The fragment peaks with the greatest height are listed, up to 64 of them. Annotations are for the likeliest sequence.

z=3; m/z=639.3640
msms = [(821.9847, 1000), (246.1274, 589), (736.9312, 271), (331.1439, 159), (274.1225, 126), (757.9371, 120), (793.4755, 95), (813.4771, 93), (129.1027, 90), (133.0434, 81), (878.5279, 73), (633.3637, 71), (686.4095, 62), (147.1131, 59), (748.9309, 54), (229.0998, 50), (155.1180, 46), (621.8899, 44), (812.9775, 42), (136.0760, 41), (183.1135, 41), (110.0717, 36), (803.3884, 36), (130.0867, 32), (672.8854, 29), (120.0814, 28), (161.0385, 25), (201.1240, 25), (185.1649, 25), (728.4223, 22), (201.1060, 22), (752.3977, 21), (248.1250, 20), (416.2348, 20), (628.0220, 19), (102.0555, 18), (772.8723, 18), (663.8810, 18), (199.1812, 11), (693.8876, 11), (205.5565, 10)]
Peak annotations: y1 +K = 147.1131 | y10 2+ = 621.8899 | y11 2+ +E = 686.4095 | y12 2+ +T = 736.9312 | y13 2+ +L = 793.4755 | y14 2+ +G = 821.9847 | y15 2+ +L = 878.5279 | b2 +C[Carbamidomethyl]L = 274.1225 | b3 +G = 331.1439 | y1-H2O = 129.1027 | y1-NH3 = 130.0867 | y12-NH3 2+ = 728.4223 | y14-H2O 2+ = 812.9775 | y14-NH3 2+ = 813.4771 | a1 = 133.0434 | a2 = 246.1274 | p-H2O 3+ = 633.3637 | imm E = 102.0555
Sequence: C[Carbamidomethyl]LGLTEAQTRELRLKK
ID confidence: 90%
Elemental formula: C81H146N26O25S | Precursor mass error: +1.5 ppm | Intensity explained: 80% | Protein: Carbamoyl-phosphate synthase [ammonia], mitochondrial (CPS1, P31327) | Location: 920-935 | Neutral mass: 1915.070 Da

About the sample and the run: The biological material was derived from Homo sapiens. Experimental condition: method: Q Exactive, LC-MS/MS. Digestion protease: trypsin. Precursors were fragmented using HCD.